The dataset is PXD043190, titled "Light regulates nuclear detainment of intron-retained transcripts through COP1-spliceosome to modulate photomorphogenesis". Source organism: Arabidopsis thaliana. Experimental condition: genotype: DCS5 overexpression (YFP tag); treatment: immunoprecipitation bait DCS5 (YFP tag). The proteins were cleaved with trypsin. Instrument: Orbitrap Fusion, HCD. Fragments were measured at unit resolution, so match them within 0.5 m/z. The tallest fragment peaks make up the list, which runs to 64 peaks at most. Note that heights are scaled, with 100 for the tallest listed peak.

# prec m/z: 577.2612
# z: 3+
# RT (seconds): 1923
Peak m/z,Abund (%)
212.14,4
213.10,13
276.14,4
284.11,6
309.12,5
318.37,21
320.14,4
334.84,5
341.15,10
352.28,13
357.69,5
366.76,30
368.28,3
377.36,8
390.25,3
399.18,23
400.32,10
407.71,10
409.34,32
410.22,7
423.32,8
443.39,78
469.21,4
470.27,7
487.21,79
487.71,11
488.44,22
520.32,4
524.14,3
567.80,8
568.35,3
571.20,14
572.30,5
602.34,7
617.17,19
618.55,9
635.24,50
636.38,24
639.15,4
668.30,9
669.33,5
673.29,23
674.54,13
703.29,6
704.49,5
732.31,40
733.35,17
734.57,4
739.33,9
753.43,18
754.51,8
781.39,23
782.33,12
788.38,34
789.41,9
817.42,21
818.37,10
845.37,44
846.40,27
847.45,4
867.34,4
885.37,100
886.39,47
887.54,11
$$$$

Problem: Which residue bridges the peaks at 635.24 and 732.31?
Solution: The spacing of 97.07 matches proline (P), whose residue mass is 97.05.

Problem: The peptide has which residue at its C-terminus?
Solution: Lysine, symbol K.

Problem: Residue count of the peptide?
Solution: Number of residues: 15.

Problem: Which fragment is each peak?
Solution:
  885.37 y8+
  487.21 y4+
  443.39 y8++
  635.24 b5+
  886.39 y8+ iso1
  845.37 b7+
  732.31 b6+
  788.38 y7+
  366.76 b6++
  846.40 b7+ iso1
  636.38 b5+ iso1
  673.29 y6+
  318.37 b5++
  617.17 b5-H2O+
  733.35 b6+ iso1
  571.20 parent-H2O+++
  789.41 y7+ iso1
  739.33 y13-H2O++
  423.32 b7++
  602.34 y5+
  470.27 y4-NH3+
  276.14 y2+
  469.21 y4-H2O+
  867.34 y8-H2O+
  390.25 y3+

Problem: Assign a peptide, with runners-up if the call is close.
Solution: SM(+15.99)REDPLPDADPNEK
Match confidence: 99%